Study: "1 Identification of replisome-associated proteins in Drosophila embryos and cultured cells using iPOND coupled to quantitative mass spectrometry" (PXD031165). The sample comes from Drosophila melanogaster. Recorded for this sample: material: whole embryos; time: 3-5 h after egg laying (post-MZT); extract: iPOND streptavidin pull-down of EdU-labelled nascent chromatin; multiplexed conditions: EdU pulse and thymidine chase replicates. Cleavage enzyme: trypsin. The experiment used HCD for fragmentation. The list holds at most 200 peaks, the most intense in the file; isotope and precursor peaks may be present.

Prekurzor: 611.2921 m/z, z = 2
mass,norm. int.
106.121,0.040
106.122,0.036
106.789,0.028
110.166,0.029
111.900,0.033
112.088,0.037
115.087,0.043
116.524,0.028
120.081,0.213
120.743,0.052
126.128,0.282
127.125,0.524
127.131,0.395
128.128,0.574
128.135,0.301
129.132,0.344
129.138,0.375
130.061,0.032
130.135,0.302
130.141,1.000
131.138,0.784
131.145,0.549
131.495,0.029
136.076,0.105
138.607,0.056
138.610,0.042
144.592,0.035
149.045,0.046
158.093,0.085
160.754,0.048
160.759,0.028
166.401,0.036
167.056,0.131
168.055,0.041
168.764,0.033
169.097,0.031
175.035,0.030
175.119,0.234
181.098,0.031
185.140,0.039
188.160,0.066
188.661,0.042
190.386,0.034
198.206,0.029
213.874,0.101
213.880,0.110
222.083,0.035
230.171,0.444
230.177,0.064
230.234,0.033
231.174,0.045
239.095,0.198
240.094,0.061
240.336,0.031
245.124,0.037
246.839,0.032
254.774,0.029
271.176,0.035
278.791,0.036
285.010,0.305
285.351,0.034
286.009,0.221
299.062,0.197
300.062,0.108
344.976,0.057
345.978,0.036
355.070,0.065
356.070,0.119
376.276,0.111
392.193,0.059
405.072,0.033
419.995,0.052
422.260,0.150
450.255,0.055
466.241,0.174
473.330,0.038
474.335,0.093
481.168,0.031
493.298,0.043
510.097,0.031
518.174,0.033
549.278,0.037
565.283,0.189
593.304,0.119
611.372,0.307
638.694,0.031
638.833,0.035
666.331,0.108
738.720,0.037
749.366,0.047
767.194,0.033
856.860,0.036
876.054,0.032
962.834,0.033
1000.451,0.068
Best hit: [+229.1629]-GYDTM[+15.9949]FSR
Certainty: probable
Chemical formula: C50[13C]4H81N12[15N]O17S | Calculated mass: 1220.5699 Da | Precursor mass error: -0.2 ppm | Explained intensity: 63% | Cleavages seen: 4 of 7 | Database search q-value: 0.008 | Organism: Drosophila melanogaster | Stretches of unproven order: G1-Y2, M5-S7
Peaks accounted for: [(175.12, "y1+"), (450.26, "b2+"), (565.28, "b3+"), (666.33, "b4+"), (158.09, "y1-NH3+"), (245.12, "y2-NH3+"), (392.19, "y3-NH3+"), (593.30, "y5-CH4SO+"), (749.37, "b5-CH4SO+"), (422.26, "a2+"), (112.09, "imm(R-NH3)"), (120.08, "imm(F)"), (136.08, "imm(Y)"), (230.17, "tag ion"), (126.13, "reporter ion"), (127.13, "reporter ion"), (127.13, "reporter ion"), (128.13, "reporter ion"), (128.14, "reporter ion"), (129.13, "reporter ion"), (129.14, "reporter ion"), (130.14, "reporter ion"), (130.14, "reporter ion"), (131.14, "reporter ion"), (131.15, "reporter ion"), (231.17, "tag ion isotope")]